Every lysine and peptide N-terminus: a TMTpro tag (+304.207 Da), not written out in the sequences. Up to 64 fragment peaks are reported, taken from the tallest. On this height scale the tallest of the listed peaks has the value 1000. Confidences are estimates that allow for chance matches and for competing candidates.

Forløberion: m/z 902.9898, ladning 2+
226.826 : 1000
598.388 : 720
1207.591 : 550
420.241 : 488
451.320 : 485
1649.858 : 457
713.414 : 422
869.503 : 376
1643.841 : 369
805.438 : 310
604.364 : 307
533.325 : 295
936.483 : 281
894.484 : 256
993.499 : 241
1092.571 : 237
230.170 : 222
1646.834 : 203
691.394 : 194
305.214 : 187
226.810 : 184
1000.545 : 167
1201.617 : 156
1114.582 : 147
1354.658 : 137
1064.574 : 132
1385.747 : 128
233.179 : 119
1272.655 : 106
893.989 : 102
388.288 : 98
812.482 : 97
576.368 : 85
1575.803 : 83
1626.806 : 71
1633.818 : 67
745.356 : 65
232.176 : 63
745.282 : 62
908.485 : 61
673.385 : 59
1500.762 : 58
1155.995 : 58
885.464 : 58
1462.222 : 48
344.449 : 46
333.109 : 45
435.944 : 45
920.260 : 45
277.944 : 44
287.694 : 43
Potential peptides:
* DLASNMGVDFK, 99%
Modified residues: only the fixed ones
Calculated mass: 1803.9686 Da
Precursor error: -2.0 ppm
Explained intensity: 65%
Cleavages seen: 10 of 10
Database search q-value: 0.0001
Observed mass: 1803.965 Da
Residues whose order the peaks leave open: none
Assigned peaks: 305.214: intact tag; 420.241: b1; 451.320: y1; 533.325: b2; 576.368: a3; 598.388: y2; 604.364: b3; 673.385: b4-18; 691.394: b4; 713.414: y3; 805.438: b5; 812.482: y4; 869.503: y5; 893.989: precursor-18^2; 894.484: precursor-17^2; 908.485: a6; 936.483: b6; 993.499: b7; 1000.545: y6; 1064.574: a8; 1092.571: b8; 1114.582: y7; 1201.617: y8; 1207.591: b9; 1272.655: y9; 1354.658: b10; 1385.747: y10

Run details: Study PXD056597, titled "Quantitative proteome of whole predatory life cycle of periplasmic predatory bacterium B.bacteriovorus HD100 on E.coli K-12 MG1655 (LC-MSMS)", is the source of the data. Species: Bdellovibrio bacteriovorus HD100. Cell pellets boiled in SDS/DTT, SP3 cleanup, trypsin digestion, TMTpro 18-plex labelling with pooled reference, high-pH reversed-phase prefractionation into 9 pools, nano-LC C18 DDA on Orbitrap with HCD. Sample conditions: strain: HD100 and K-12 MG1655; material: cell pellet; genotype: wild type; medium: Ca/HEPES buffer. The peptides result from digestion with trypsin. The mass spectrometer was Orbitrap Fusion Lumos.